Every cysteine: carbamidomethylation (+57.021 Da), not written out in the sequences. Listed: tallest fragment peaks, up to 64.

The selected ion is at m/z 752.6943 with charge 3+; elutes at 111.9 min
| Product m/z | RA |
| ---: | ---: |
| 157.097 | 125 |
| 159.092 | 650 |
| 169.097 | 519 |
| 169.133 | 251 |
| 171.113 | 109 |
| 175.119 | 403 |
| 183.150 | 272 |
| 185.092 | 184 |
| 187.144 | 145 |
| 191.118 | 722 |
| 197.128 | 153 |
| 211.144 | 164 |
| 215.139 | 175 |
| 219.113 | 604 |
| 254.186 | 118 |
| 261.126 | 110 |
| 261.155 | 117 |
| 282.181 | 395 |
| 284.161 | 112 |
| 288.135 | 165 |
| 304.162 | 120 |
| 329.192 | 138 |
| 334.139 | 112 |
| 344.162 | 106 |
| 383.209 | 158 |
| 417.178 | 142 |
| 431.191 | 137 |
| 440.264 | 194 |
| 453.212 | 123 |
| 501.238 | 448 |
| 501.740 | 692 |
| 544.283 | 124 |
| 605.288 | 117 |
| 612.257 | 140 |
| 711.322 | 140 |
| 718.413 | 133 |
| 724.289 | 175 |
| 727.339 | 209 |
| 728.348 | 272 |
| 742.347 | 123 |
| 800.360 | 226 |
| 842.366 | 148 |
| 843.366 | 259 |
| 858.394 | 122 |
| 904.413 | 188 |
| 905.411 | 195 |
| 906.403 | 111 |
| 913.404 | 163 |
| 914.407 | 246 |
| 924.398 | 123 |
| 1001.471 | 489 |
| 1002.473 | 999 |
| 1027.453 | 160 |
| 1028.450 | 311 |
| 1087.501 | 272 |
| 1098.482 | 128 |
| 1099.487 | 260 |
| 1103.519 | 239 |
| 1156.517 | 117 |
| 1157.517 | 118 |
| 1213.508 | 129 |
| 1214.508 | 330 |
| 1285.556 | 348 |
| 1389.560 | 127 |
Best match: SPVM[+15.9949]LLPIGASDDMAHSQNEK [0.90]
Mods: oxidation on M4
Calculated monoisotopic mass: 2255.0562 Da
Backbone bonds with an ion: 8 of 20
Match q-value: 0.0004
Species: Caenorhabditis elegans
Measured neutral mass: 2255.061 Da
Residues the ladder does not order: S1-P2, P7-I8, G9-A15, S17-K21
Fragment matches: 501.238 y4-NH3, 800.360 y15²⁺, 185.092 b2, 431.191 b4, 1389.560 y13, 157.097 a2, 544.283 b5, 742.347 y6, 605.288 y5, 284.161 b3
Looks chimeric with: AFADANADFFEER, charge 2, m/z 751.83; its peaks: 175.119 y1, 219.113 b2, 304.162 y2, 727.339 y5, 842.366 y6, 913.404 y7, 1027.453 y8, 1098.482 y9, 1213.508 y10

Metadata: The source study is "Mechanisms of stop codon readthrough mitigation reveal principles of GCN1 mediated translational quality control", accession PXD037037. Species in the dataset: Caenorhabditis elegans and Homo sapiens. The digest was prepared with trypsin. Data were collected with HCD fragmentation on Q Exactive HF.